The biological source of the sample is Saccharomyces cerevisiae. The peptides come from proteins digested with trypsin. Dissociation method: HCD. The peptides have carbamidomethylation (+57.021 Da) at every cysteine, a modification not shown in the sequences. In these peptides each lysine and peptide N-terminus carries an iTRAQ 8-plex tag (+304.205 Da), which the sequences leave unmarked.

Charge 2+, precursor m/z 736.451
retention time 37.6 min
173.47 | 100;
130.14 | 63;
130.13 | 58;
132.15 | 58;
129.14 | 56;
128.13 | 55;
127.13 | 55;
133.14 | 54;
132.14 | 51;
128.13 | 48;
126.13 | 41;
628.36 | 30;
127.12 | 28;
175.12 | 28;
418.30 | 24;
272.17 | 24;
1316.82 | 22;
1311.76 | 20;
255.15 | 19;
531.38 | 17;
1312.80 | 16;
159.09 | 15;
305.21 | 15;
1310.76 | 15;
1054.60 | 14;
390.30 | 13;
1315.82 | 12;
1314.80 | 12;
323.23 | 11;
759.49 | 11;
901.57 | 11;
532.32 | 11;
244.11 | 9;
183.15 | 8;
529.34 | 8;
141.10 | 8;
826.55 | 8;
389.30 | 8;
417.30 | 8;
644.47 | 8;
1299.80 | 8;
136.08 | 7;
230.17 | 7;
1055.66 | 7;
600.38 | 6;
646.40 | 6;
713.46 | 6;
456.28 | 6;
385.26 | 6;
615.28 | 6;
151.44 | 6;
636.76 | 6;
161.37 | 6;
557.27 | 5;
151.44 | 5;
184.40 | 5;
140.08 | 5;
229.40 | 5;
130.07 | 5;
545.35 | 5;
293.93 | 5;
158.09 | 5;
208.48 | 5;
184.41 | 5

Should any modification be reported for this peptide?
The answer is no.

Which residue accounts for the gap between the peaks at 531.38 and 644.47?
The step is 113.09; leucine or isoleucine (L/I) has residue mass 113.08 and matches it.

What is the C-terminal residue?
R = arginine.

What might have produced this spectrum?
1. ILIAEGWIPR, probability 99%

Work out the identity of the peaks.
158.09,y1-NH3
159.09,immonium W
175.12,y1
255.15,y2-NH3
272.17,y2
305.21,cleaved tag
385.26,y3
390.30,a1
418.30,b1
531.38,b2
628.36,y5
644.47,b3
901.57,b6
1054.60,y9

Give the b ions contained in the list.
b1, b2, b3 and b6.

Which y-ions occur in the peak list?
y1, y2, y3, y5 and y9.